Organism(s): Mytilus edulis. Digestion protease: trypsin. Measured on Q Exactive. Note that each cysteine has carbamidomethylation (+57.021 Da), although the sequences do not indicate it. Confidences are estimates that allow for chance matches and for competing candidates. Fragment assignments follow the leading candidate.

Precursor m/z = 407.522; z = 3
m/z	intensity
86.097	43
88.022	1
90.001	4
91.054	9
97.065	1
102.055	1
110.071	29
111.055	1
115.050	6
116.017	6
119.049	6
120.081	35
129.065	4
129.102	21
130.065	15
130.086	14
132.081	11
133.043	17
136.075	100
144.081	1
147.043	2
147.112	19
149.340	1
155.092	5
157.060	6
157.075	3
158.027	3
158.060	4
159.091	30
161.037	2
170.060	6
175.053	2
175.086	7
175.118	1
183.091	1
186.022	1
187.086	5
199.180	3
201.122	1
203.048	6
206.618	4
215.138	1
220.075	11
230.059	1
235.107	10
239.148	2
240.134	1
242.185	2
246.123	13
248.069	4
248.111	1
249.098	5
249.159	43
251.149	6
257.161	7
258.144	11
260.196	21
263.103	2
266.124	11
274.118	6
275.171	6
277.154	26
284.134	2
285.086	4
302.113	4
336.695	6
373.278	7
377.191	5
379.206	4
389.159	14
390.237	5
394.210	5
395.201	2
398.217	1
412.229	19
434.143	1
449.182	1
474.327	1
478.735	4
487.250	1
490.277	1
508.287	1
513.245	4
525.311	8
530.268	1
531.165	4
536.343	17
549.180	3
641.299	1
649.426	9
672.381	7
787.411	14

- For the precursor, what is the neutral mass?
  Multiplying (m/z − 1.00728) by 3 gives a neutral mass of 1219.544 Da.

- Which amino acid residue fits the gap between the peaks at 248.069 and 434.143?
  The two peaks differ by 186.074; this matches tryptophan (W), residue mass 186.079.

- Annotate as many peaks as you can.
  86.097 imm. L/I
120.081 imm. F
159.091 imm. W
110.071 imm. H
129.102 y1-H2O
412.229 y3
147.112 y1
133.043 a1
130.086 y1-NH3
787.411 y6
258.144 y2-NH3
220.075 a2
525.311 y4
257.161 y2-H2O
672.381 y5
336.695 y5++
275.171 y2
394.210 y6++
206.618 y3++
248.069 b2
531.165 b4-H2O
513.245 int DFLH
379.206 int LHQ
478.735 y7-NH3++
549.180 b4
395.201 y3-NH3
230.059 b2-H2O
487.250 y7++
449.182 int WDF
508.287 y4-NH3
398.217 int FLH
434.143 b3

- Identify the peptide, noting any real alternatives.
  CSWDFLHQK [firm, 99%]